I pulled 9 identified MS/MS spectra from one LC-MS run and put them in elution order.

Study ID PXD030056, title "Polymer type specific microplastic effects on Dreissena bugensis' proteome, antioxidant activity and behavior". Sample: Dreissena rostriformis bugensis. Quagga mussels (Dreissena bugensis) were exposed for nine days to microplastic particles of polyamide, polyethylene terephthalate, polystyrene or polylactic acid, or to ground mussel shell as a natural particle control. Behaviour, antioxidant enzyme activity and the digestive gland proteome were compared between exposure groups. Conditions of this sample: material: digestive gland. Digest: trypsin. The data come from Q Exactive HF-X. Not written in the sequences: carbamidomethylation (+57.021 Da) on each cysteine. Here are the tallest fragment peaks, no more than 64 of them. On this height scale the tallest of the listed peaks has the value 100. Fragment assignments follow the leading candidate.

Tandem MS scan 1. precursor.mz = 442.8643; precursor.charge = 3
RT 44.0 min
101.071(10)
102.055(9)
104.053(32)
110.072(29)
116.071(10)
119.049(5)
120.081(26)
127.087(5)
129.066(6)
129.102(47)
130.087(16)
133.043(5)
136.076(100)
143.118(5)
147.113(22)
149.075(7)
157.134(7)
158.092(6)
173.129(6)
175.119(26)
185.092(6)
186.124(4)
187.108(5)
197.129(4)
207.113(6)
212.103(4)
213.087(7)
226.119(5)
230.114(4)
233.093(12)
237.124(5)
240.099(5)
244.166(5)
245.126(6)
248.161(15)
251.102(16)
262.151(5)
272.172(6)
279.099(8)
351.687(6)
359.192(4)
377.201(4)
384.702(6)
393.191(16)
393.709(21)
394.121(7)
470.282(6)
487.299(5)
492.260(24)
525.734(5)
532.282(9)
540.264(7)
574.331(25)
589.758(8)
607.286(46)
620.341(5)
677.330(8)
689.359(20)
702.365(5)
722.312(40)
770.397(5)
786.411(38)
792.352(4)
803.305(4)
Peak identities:
immonium Q: 101.071
immonium E: 102.055
immonium M: 104.053
immonium H: 110.072
y2-17(2+): 116.071
immonium F: 120.081
y1-18: 129.102
y1-17: 130.087
immonium Y: 136.076
y1: 147.113
y2: 248.161
y3-18: 359.192
y3: 377.201
y8-17(2+): 525.734
y4: 540.264
y9-17(2+): 589.758
y5: 677.330
y6: 792.352
Best candidate: MQQFDHYETK
Conf.: 0.99
Could also be: none in contention
Elemental formula: C58H83N15O19S | Calculated monoisotopic mass: 1325.5710 Da | Bond coverage: 6 of 9 | Order not shown by the fragments: M1-F4
Probably co-isolated: YDDVMSR [z=2] - y1 175.119, y2 262.151, b2 279.099, y3 393.191, y4 492.260, y5 607.286, y6 722.312

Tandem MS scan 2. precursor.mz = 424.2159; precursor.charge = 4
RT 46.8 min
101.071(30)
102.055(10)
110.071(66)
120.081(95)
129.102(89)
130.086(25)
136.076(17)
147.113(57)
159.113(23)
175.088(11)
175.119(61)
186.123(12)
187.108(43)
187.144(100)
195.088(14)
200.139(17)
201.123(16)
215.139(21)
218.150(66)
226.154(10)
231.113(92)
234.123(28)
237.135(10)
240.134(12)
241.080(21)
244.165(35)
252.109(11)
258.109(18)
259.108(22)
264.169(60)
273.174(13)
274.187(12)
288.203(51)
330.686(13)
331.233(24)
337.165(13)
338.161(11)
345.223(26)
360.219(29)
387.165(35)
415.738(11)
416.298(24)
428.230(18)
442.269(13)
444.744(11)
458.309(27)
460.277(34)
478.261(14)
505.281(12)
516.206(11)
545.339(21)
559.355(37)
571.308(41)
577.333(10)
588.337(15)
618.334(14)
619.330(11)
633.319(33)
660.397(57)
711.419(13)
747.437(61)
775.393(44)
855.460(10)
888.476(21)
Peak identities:
immonium E: 102.055
immonium H: 110.071
immonium F: 120.081
y1: 175.119
y3-17(2+): 200.139
a2: 234.123
y4-18(2+): 264.169
y4(2+): 273.174
y2: 288.203
y5(2+): 330.686
y3: 416.298
y7(2+): 444.744
y4: 545.339
y6: 775.393
y7: 888.476
Best candidate: NFGHHNVLDDEKLR
Conf.: 0.99
Could also be: none in contention
Elemental formula: C73H112N24O23 | Calculated monoisotopic mass: 1692.8332 Da | Bond coverage: 7 of 13 | Order not shown by the fragments: N1-V7

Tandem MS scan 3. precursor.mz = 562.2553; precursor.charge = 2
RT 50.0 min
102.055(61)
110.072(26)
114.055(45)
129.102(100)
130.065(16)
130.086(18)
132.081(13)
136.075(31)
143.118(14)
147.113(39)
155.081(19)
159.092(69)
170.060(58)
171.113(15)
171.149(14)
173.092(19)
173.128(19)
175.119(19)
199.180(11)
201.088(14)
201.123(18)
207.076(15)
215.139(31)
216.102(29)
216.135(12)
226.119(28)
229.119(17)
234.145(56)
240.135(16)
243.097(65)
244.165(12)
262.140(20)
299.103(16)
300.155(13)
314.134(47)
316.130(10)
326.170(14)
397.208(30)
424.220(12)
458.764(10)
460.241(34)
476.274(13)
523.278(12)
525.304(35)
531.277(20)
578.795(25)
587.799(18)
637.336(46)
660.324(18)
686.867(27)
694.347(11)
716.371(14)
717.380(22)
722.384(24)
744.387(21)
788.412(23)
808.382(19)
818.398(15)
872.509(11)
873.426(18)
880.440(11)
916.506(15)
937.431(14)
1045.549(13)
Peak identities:
immonium E: 102.055
y1-18: 129.102
y1-17: 130.086
y1: 147.113
immonium W: 159.092
y2: 262.140
b2: 316.130
y4: 476.274
y6: 694.347
y7-64: 744.387
y7: 808.382
y8: 937.431
Best candidate: WENAM(ox)TIDK
Conf.: 0.90
Could also be: none in contention
Elemental formula: C48H74N12O17S | Calculated monoisotopic mass: 1122.5016 Da | Bond coverage: 6 of 8 | Order not shown by the fragments: A4-M5, T6-I7

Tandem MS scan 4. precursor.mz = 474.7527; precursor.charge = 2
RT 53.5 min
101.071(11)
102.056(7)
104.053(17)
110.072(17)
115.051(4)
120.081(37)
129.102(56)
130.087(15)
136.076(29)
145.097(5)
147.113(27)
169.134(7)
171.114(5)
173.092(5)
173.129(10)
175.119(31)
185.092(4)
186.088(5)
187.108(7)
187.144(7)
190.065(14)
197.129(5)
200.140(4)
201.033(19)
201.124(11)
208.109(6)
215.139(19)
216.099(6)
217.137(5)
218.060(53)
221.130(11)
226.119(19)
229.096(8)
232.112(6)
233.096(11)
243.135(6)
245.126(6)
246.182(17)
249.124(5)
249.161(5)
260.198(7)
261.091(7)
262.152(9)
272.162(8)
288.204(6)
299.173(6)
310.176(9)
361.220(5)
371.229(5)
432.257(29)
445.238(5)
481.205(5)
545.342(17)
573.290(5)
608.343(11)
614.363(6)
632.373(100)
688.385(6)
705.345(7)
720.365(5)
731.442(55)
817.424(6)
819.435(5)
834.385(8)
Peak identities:
y1: 175.119
a2: 190.065
b2: 218.060
y2-17: 245.126
y2: 262.152
int SLA: 272.162
y3: 361.220
int VSLA: 371.229
y4: 432.257
y5: 545.342
y6-18: 614.363
y6: 632.373
y7: 731.442
Best candidate: GCVSLAVSR
Conf.: 0.90
Could also be: none in contention
Elemental formula: C38H69N13O13S | Calculated monoisotopic mass: 947.4859 Da | Bond coverage: 7 of 8 | Order not shown by the fragments: G1-C2

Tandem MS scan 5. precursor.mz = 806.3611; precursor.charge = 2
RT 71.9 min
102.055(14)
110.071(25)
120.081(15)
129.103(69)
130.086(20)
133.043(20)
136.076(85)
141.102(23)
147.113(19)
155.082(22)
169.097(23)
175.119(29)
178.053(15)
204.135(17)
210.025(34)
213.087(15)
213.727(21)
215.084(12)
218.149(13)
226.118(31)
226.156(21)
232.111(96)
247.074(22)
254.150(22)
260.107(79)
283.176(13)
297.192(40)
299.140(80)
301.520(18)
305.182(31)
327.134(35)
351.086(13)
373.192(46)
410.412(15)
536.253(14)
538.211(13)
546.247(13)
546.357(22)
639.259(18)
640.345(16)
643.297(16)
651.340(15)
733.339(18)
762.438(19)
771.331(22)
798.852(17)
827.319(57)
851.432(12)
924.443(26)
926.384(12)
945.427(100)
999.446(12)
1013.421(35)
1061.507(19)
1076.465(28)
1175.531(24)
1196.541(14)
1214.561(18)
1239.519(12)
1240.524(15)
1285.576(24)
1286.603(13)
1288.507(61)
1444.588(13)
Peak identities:
immonium E: 102.055
y1-18: 129.103
y1-17: 130.086
a1: 133.043
immonium Y: 136.076
y1: 147.113
a2: 232.111
b2: 260.107
b3: 373.192
b4: 536.253
y6: 733.339
y8: 945.427
y9: 1076.465
y10: 1239.519
y10 isotope: 1240.524
Best candidate: CVIYMPDNQSQEK
Conf.: 0.99
Could also be: none in contention
Elemental formula: C67H106N18O24S2 | Calculated monoisotopic mass: 1610.7069 Da | Bond coverage: 6 of 12 | Order not shown by the fragments: C1-V2, P6-D7, N8-E12

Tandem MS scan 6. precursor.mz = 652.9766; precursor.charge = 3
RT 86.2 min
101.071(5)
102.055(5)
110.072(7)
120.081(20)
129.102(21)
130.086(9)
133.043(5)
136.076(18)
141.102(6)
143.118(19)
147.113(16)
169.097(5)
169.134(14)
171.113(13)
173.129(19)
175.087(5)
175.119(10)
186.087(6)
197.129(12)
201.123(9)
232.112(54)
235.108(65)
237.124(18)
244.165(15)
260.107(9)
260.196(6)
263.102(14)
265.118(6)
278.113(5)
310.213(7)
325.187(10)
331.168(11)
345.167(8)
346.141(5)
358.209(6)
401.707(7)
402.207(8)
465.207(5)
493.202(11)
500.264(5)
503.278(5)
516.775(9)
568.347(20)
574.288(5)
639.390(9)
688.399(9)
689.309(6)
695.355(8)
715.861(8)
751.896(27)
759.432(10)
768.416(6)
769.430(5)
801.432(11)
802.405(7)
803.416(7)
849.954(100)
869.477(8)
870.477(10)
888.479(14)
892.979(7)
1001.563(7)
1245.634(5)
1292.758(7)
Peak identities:
immonium E: 102.055
immonium F: 120.081
y1-18: 129.102
y1-17: 130.086
immonium Y: 136.076
y1: 147.113
a2: 235.108
y2: 260.196
b2: 263.102
b3-18: 346.141
y4: 503.278
y6: 688.399
y13(2+): 715.861
y7: 759.432
y8: 888.479
y9: 1001.563
y11: 1245.634
Best candidate: DFTYNADELEAGKNEIK
Conf.: 0.99
Could also be: none in contention
Elemental formula: C85H129N21O32 | Calculated monoisotopic mass: 1955.9113 Da | Bond coverage: 10 of 16 | Order not shown by the fragments: D1-F2, T3-Y4, N5-A6, D7-E8, G12-K13, N14-E15

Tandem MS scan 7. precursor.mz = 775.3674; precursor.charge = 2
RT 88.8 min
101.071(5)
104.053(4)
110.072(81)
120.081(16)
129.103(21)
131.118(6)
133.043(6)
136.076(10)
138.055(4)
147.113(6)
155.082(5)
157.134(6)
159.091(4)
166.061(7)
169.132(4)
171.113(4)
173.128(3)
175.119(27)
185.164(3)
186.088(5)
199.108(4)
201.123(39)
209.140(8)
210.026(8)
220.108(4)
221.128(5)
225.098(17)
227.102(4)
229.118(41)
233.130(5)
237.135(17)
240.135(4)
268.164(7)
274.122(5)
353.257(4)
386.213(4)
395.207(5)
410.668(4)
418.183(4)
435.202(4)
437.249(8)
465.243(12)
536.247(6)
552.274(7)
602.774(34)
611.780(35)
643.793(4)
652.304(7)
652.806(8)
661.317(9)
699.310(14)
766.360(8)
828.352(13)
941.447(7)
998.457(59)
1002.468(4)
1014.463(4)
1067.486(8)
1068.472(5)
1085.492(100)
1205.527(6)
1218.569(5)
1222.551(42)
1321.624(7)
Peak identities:
immonium M: 104.053
immonium H: 110.072
immonium Y: 136.076
int GL: 171.113
y1: 175.119
a2: 201.123
int VH-28: 209.140
int HS: 225.098
b2: 229.118
int VH: 237.135
y3-17: 418.183
y3: 435.202
a4: 437.249
b4: 465.243
y4: 536.247
b5: 552.274
y10-18(2+): 602.774
y10(2+): 611.780
y11-18(2+): 652.304
y11-17(2+): 652.806
y11(2+): 661.317
y5: 699.310
p-18(2+): 766.360
y6: 828.352
y7: 941.447
y8: 998.457
y9-18: 1067.486
y9-17: 1068.472
y9: 1085.492
y10-17: 1205.527
y10: 1222.551
y11: 1321.624
Best candidate: DIVHSGLEYTMER
Conf.: 0.99
Could also be: none in contention
Elemental formula: C66H104N18O23S | Calculated monoisotopic mass: 1548.7242 Da | Bond coverage: 10 of 12 | Order not shown by the fragments: D1-I2, M11-E12

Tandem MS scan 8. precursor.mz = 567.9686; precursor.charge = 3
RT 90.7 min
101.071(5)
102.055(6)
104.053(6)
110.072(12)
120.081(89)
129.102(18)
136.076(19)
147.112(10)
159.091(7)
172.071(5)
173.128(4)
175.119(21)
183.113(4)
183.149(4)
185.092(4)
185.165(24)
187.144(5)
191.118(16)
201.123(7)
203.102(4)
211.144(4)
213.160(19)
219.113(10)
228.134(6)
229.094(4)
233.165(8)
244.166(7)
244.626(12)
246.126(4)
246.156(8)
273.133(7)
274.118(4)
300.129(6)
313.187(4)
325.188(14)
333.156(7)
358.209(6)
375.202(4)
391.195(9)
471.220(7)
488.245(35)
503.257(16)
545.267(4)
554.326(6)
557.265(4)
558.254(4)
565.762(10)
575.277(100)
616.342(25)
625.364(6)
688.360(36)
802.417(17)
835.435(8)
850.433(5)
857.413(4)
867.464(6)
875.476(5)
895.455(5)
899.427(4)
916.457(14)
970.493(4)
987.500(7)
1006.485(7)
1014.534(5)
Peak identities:
immonium E: 102.055
immonium F: 120.081
int GN: 172.071
int IS-28: 173.128
y1: 175.119
int IS-18: 183.113
int SP: 185.092
a2: 185.165
int IS: 201.123
b2: 213.160
int IN: 228.134
int NN: 229.094
y4(2+): 244.626
int NNA: 300.129
int NFI: 375.202
y3: 391.195
y4-17: 471.220
y4: 488.245
b5: 554.326
y5-18: 557.265
y5-17: 558.254
y5: 575.277
b6: 625.364
y6: 688.360
y7: 835.435
b9-17: 850.433
b9: 867.464
y9: 1006.485
b10: 1014.534
Best candidate: IVINNAAGNFISPSER
Conf.: 0.99
Could also be: none in contention
Elemental formula: C74H120N22O24 | Calculated monoisotopic mass: 1700.8846 Da | Bond coverage: 10 of 15 | Order not shown by the fragments: I1-V2, I3-N5, G8-N9, S14-E15

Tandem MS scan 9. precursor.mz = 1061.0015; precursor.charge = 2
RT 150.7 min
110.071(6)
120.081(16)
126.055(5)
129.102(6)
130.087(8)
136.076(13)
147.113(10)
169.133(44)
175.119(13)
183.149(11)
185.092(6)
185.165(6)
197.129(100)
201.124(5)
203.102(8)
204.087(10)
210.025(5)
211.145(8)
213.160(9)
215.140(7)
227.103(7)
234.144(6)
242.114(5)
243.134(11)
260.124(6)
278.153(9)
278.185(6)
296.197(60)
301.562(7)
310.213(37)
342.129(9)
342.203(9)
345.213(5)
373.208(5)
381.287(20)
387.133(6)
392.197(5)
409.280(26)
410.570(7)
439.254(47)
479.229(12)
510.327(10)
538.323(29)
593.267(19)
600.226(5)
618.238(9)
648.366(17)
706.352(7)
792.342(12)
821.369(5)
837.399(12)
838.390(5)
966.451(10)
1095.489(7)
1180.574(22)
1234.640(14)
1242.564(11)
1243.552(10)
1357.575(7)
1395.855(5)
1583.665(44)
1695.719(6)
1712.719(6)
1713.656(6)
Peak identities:
immonium F: 120.081
y1-18: 129.102
y1-17: 130.087
y1: 147.113
a2: 169.133
int VI-28: 185.165
b2: 197.129
int VI: 213.160
int IE-28: 215.140
int EP: 227.103
int IE: 243.134
y2: 278.153
b3-18: 278.185
b3: 296.197
int PVI: 310.213
int PED: 342.129
int VIE: 342.203
a4: 381.287
y3: 392.197
b4: 409.280
int PVIE: 439.254
y4: 479.229
a5: 510.327
b5: 538.323
y5: 593.267
int PEDFE: 618.238
y6: 706.352
y13(2+): 792.342
y7: 837.399
y8: 966.451
y9: 1095.489
y10: 1242.564
y11: 1357.575
y13: 1583.665
y14: 1712.719
Best candidate: VPVIEPEDFEEMLNSNMK
Conf.: 0.99
Could also be: none in contention
Elemental formula: C92H145N21O32S2 | Calculated monoisotopic mass: 2119.9806 Da | Bond coverage: 15 of 17 | Order not shown by the fragments: V1-P2, P6-E7